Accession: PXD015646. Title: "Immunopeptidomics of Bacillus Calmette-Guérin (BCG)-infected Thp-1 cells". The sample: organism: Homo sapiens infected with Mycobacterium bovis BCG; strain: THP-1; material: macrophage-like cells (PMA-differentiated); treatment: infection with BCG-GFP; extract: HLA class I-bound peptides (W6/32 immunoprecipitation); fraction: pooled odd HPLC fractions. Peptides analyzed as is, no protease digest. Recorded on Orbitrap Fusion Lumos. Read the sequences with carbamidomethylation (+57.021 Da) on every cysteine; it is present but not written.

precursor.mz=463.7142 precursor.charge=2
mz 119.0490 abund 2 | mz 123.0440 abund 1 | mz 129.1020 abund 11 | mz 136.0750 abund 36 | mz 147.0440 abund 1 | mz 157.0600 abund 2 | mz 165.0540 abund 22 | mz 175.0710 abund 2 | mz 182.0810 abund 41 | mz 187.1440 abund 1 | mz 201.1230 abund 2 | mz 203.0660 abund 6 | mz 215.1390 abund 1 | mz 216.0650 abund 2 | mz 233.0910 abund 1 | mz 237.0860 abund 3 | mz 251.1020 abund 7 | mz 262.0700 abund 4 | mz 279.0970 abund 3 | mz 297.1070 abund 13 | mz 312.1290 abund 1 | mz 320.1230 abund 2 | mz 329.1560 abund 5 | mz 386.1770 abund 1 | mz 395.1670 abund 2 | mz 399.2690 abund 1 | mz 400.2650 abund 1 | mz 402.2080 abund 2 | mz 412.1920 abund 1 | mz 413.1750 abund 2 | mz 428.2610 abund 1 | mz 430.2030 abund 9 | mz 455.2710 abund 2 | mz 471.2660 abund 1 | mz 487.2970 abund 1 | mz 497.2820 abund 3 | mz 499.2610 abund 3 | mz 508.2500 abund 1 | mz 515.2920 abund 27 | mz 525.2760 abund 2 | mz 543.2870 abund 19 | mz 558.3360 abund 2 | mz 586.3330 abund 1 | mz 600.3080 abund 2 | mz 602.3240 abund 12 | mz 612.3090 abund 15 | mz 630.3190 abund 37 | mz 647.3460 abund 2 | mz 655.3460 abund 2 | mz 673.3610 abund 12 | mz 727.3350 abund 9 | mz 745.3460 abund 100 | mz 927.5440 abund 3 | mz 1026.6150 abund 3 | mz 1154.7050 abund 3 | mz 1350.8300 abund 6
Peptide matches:
1. DGRTLSDY (secure, 99%)
Precursor mass error: -0.3 ppm
Matched intensity: 76%
Order not shown by the fragments: D1-R3
Peak assignments: 136.0750 = Imm-Y, 175.0710 = internal SD-CO, 182.0810 = y_1, 187.1440 = internal TL-CO, 201.1230 = internal LS, 203.0660 = internal SD, 215.1390 = internal TL, 279.0970 = y_2-H2O, 297.1070 = y_2, 312.1290 = b_3-NH3, 329.1560 = b_3, 402.2080 = a_4, 412.1920 = b_4-H2O, 413.1750 = b_4-NH3, 428.2610 = internal GRTL, 430.2030 = b_4, 515.2920 = a_5, 525.2760 = b_5-H2O, 543.2870 = b_5, 602.3240 = a_6, 612.3090 = b_6-H2O, 630.3190 = b_6, 727.3350 = b_7-H2O, 745.3460 = b_7